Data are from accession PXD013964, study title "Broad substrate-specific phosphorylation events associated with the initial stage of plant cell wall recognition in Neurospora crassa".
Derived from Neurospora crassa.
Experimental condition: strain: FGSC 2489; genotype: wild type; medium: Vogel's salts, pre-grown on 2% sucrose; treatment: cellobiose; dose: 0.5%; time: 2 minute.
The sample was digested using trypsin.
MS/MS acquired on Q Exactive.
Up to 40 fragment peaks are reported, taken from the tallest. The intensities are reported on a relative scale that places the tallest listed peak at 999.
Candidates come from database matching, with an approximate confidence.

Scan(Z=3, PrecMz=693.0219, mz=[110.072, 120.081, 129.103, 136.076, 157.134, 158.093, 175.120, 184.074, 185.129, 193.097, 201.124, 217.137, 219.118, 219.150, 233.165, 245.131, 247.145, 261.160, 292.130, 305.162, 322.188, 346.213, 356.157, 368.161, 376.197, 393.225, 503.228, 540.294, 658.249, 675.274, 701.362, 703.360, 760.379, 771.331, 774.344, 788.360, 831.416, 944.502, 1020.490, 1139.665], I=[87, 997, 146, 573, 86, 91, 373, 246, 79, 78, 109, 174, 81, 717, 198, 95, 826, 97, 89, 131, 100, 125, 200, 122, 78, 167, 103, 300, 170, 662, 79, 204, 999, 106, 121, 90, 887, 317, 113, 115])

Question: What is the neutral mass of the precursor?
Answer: 2076.044 Da = 3 × (m/z − 1.00728).

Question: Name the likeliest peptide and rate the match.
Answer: FVVPSGNFGDILAGYFAFR
P(correct): 0.99

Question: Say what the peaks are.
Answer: imm F 120.08; imm Y 136.08; internal-LA-CO 157.13; y1-NH3 158.09; y1 175.12; internal-LA 185.13; a2 219.15; b2 247.15; internal-AGY 292.13; y2-NH3 305.16; y2 322.19; b3 346.21; internal-PSGN 356.16; internal-GYF 368.16; y3-NH3 376.20; y3 393.23; internal-PSGNF 503.23; y4 540.29; b7 701.36; y5 703.36; y6 760.38; y7 831.42; y8 944.50; b10 1020.49

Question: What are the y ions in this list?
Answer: y1, y2, y3, y4, y5, y6, y7 and y8.

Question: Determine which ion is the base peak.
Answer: m/z 760.379: y6, the last 6 residues (GYFAFR), charge 1+.